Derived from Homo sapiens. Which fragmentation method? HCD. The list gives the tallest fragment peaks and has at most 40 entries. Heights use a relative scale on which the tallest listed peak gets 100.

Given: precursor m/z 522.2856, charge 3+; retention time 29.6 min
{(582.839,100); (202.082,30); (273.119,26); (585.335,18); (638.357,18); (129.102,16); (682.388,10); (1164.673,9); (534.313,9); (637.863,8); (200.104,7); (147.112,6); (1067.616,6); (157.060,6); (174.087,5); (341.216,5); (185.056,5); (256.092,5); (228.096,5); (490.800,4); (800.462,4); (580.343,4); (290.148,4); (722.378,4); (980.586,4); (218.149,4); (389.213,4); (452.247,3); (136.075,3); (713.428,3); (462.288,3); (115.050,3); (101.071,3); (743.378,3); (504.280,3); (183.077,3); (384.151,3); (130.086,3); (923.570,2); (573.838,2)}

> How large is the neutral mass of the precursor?
(m/z − 1.00728) × 3 = 1563.835 Da.

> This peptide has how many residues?
Length: 16 residues.

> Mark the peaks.
147.11 y1 | 218.15 y2 | 389.21 y4 | 585.34 y6 | 713.43 y7 | 923.57 y9 | 462.29 y9++ | 980.59 y10 | 490.80 y10++ | 1067.62 y11 | 534.31 y11++ | 1164.67 y12 | 582.84 y12++ | 682.39 y14++ | 202.08 b2 | 273.12 b3 | 129.10 y1-H2O | 130.09 y1-NH3 | 573.84 y12-H2O++ | 637.86 y13-H2O++ | 638.36 y13-NH3++ | 185.06 b2-NH3 | 256.09 b3-NH3 | 384.15 b4-NH3 | 174.09 a2 | 200.10 internal-AQ | 452.25 internal-PSGPL | 580.34 internal-PSGPLK | 101.07 immonium Q

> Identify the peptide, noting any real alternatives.
SNAQPSGPLKPVGNAK (prob. 0.99)

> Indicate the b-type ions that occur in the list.
b2 and b3.

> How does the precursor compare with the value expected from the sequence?
m/z calculated: 522.2862. Resulting error: -1.2 ppm.